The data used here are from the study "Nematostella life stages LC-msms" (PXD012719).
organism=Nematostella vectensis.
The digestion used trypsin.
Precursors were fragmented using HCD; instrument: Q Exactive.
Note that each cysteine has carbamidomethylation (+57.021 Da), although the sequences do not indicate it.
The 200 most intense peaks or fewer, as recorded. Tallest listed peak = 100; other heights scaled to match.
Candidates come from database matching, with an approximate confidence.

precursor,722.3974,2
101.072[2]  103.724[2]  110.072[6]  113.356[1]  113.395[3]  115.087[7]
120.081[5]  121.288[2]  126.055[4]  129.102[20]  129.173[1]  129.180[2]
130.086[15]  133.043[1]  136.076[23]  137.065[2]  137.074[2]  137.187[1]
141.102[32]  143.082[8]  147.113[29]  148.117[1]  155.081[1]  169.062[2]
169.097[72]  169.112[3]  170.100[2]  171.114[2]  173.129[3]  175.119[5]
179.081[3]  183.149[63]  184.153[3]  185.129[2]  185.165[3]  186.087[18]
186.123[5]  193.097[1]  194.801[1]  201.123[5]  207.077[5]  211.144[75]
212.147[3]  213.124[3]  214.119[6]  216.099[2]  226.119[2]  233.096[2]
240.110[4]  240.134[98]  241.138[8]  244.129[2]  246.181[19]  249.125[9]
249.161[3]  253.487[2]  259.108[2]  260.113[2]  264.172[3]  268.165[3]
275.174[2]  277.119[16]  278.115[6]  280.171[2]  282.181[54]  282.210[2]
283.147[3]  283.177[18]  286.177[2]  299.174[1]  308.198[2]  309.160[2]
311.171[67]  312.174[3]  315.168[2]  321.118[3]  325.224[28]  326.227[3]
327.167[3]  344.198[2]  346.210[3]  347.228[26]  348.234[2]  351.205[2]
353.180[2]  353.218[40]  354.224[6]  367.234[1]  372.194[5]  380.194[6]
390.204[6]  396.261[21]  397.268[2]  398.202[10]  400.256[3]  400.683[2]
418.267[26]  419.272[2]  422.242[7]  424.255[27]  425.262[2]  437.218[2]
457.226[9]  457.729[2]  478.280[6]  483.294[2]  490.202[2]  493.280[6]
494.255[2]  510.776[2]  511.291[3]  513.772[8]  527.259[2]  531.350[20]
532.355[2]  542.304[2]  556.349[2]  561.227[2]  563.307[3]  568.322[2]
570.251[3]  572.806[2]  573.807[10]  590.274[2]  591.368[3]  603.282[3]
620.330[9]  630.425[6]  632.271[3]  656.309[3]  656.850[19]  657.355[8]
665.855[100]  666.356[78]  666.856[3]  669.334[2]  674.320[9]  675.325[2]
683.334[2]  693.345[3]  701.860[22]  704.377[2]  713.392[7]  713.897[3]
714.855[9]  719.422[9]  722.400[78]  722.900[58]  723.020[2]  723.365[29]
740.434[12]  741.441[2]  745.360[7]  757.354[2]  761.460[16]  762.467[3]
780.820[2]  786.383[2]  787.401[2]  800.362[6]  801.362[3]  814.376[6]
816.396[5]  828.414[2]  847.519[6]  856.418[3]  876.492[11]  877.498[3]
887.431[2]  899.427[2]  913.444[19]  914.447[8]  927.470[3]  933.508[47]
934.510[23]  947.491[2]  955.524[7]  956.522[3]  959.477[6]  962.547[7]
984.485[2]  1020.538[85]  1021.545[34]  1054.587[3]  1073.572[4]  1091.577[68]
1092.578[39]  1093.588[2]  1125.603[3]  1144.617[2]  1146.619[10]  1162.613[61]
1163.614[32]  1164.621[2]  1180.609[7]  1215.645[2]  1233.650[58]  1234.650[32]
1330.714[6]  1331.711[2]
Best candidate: LPAAASGDMVLATVK (99%)
Elemental formula: C63H110N16O20S
Monoisotopic mass: 1442.7803 Da
Intensity explained: 78%
Backbone bonds with an ion: 14 of 14
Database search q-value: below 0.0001
From protein: Large ribosomal subunit protein uL14 (NEMVEDRAFT_v1g94285, A7RUW3)
Position in protein: 48-62
Organism: Nematostella vectensis
Observed mass: 1442.780 Da
Assignments:
115.09 int(AA-CO)
129.10 y1-H2O
130.09 y1-NH3
141.10 int(PA-CO)
143.08 int(AA)
147.11 y1
148.12 y1+i
169.10 int(PA)
170.10 int(PA)+i
173.13 int(TV-CO)
183.15 a2
184.15 a2+i
185.13 int(LA)
201.12 int(TV)
211.14 b2
212.15 b2+i
214.12 int(AAA)
216.10 int(ASG)
240.13 int(PAA)
241.14 int(PAA)+i
246.18 y2
264.17 b3-H2O
268.17 int(LAT-H2O)
282.18 b3
286.18 int(LAT)
311.17 int(PAAA)
312.17 int(PAAA)+i
325.22 a4
326.23 a4+i
344.20 int(MVL)
347.23 y3
348.23 y3+i
353.22 b4
354.22 b4+i
396.26 a5
397.27 a5+i
398.20 int(PAAAS)
400.26 y4-H2O
418.27 y4
419.27 y4+i
424.26 b5
425.26 b5+i
483.29 a6
493.28 b6-H2O
510.78 y10^2
511.29 b6
531.35 y5
532.36 y5+i
572.81 y12-H2O^2
630.43 y6
656.85 y14-H2O^2
657.36 y14-H2O^2+i
665.86 y14^2
666.36 y14^2+i
666.86 y14^2+2i
683.33 b8
713.39 precursor-H2O^2
713.90 precursor-H2O^2+i
722.40 precursor^2
722.90 precursor^2+i
761.46 y7
762.47 y7+i
786.38 a9
814.38 b9
876.49 y8
877.50 y8+i
913.44 b10
914.45 b10+i
933.51 y9
934.51 y9+i
1020.54 y10
1021.55 y10+i
1073.57 y11-H2O
1091.58 y11
1092.58 y11+i
1093.59 y11+2i
1162.61 y12
1163.61 y12+i
1164.62 y12+2i
1180.61 b13-H2O
1215.65 y13-H2O
1233.65 y13
1234.65 y13+i
1330.71 y14
1331.71 y14+i